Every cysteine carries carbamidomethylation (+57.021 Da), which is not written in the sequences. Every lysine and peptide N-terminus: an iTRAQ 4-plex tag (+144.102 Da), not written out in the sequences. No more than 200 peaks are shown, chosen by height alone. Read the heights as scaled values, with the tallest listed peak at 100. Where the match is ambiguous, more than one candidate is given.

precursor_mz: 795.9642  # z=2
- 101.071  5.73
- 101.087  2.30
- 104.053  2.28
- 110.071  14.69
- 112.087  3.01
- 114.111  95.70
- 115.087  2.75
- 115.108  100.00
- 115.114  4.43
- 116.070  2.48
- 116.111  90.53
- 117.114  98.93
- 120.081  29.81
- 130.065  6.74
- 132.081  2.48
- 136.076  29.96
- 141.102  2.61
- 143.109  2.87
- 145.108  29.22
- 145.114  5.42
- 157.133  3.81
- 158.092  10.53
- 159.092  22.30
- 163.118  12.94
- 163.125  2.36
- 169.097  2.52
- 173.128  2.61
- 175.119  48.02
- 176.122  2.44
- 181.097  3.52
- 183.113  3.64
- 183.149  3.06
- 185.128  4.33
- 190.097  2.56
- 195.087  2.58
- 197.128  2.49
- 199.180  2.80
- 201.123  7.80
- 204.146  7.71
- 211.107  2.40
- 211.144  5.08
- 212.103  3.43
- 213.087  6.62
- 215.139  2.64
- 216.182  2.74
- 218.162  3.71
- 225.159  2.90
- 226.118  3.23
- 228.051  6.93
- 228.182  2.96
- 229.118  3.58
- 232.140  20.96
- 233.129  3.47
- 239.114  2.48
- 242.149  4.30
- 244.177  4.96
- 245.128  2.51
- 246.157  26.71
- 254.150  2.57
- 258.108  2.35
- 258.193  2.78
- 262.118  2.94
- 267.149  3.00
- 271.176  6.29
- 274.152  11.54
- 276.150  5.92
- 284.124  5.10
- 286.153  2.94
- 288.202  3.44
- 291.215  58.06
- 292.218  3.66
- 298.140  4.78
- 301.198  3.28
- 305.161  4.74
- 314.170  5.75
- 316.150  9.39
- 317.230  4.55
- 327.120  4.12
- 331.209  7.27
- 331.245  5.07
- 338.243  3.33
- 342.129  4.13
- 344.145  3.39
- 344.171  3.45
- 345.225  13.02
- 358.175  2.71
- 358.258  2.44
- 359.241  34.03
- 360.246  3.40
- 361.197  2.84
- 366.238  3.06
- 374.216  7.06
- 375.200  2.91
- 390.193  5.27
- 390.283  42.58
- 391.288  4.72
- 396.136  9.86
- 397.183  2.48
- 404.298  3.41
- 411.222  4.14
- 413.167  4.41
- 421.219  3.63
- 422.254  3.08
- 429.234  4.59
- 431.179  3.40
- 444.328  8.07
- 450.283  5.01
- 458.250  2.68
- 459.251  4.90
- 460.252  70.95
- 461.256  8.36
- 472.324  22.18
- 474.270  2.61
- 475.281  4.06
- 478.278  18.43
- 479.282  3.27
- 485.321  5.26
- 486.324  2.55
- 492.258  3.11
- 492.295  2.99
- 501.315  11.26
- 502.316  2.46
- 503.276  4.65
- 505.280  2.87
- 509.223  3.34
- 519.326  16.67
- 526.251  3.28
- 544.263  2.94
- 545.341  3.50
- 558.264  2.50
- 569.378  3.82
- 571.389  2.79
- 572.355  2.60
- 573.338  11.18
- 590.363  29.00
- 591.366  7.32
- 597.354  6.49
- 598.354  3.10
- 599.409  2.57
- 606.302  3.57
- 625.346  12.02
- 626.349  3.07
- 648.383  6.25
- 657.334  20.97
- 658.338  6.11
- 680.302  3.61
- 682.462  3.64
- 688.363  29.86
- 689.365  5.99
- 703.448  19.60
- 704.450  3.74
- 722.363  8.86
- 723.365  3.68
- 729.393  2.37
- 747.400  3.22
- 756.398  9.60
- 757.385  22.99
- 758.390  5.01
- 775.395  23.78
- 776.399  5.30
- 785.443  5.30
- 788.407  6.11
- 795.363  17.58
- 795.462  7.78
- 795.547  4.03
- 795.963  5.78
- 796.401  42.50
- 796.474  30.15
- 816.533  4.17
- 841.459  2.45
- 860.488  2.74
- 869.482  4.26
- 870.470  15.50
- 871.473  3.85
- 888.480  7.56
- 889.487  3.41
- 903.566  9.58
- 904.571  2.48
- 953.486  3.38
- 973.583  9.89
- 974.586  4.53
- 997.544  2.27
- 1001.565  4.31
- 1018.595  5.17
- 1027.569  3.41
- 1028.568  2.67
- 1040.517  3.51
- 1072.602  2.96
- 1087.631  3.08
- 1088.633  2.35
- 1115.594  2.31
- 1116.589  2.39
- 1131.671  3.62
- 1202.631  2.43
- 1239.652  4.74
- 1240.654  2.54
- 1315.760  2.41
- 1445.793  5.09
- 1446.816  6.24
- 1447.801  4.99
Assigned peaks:
m/z 115.108: reporter ion
m/z 117.114: reporter ion
m/z 114.111: reporter ion
m/z 116.111: reporter ion
m/z 460.252: b3
m/z 291.215: y1
m/z 390.283: y2
m/z 688.363: b5
m/z 145.108: cleaved tag
m/z 590.363: y4
m/z 775.395: b6
m/z 757.385: b6-H2O
m/z 232.140: b1
m/z 703.448: y5
m/z 519.326: y3
m/z 870.470: b7-H2O
m/z 345.225: b2
m/z 501.315: y3-H2O
m/z 573.338: b4
m/z 903.566: y7
m/z 316.150: int(LDS)
m/z 461.256: b3 M+1
m/z 204.146: a1
m/z 888.480: b7
m/z 591.366: y4 M+1
m/z 689.365: b5 M+1
m/z 795.963: precursor 2+
m/z 314.170: int(IAE)
m/z 776.399: b6 M+1
m/z 1018.595: y8
m/z 758.390: b6-H2O M+1
m/z 298.140: int(LDS-H2O)
m/z 391.288: y2 M+1
m/z 429.234: int(LDSI)
m/z 317.230: a2
m/z 115.114: reporter ion
m/z 1001.565: b8
m/z 816.533: y6
m/z 871.473: b7-H2O M+1
m/z 704.450: y5 M+1
m/z 292.218: y1 M+1
m/z 1131.671: y9
m/z 545.341: a4
m/z 889.487: b7 M+1
m/z 431.179: int(DLDS)
m/z 344.145: int(DLD)
m/z 747.400: a6
m/z 1072.602: b9
m/z 860.488: a7
m/z 572.355: y4-H2O
m/z 904.571: y7 M+1
m/z 502.316: y3-H2O M+1
Top hit: SLDLDSIIAEVK (0.99)
PTMs: only the fixed ones
Mass error: +1.2 ppm
Bonds covered: 11 of 11
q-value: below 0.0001
Residues the ladder does not order: none

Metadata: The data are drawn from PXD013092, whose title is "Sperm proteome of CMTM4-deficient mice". Biological source: Mus musculus. Recorded for this sample: material: sperm; itraq mix: Cmtm4 knockout and wild type. Enzyme used for proteolysis: trypsin. The measurements were made on Q Exactive.